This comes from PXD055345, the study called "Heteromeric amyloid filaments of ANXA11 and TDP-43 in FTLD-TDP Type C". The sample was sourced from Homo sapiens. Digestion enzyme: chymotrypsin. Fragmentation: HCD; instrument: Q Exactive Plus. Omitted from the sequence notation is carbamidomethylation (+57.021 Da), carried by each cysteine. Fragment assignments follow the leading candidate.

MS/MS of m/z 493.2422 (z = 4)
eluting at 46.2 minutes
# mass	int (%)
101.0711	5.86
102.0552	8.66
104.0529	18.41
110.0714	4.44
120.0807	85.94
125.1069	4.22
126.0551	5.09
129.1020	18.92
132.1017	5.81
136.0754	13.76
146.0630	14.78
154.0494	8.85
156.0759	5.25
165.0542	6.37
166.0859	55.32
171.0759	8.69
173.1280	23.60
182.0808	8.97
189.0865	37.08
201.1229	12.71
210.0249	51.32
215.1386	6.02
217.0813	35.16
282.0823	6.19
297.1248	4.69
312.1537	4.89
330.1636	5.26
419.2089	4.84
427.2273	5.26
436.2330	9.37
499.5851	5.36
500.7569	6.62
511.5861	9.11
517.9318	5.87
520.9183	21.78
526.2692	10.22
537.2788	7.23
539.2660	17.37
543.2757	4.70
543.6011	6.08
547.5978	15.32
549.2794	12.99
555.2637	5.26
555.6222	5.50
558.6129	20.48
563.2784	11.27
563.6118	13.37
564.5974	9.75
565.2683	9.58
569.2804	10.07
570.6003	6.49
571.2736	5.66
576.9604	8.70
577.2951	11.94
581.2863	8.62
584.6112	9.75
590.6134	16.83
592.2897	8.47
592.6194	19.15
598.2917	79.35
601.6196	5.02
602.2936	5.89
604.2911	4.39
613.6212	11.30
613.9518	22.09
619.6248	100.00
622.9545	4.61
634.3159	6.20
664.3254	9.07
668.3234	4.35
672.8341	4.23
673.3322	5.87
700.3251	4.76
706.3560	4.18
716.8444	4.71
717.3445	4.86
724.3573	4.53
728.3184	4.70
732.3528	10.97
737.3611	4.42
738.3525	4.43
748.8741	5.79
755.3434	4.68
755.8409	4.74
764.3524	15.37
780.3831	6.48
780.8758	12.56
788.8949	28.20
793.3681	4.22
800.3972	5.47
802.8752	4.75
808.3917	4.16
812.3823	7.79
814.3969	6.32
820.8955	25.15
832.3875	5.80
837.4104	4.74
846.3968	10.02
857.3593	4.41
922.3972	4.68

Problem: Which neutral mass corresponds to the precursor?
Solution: That works out to 1968.940 Da: (m/z − 1.00728) × 4.

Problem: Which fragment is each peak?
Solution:
101.0711 → imm(Q)
102.0552 → imm(E)
104.0529 → imm(M)
120.0807 → imm(F)
166.0859 → y1
173.1280 → a2
201.1229 → b2
297.1248 → y2
312.1537 → b3-H2O
330.1636 → b3
547.5978 → y12^3
558.6129 → b13^3
563.2784 → y4-H2O
581.2863 → y4
590.6134 → y13^3
602.2936 → b14^3
619.6248 → y14^3
664.3254 → y5-CH4SO
668.3234 → y10-CH4SO^2
700.3251 → y10^2
728.3184 → y5
732.3528 → y11-CH4SO^2
755.3434 → y11-H2O^2
755.8409 → y11-NH3^2
764.3524 → y11^2
788.8949 → y12-CH4SO^2
793.3681 → y6-CH4SO
812.3823 → y12-NH3^2
820.8955 → y12^2
837.4104 → b13^2
857.3593 → y6

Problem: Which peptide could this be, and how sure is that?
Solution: LSELQRKEEEM(+15.99)RQMF
Estimated probability: 98%

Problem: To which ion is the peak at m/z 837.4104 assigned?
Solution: m/z 837.4104 is due to b13^2, that is, the first 13 residues (LSELQRKEEEMRQ), charge 2+.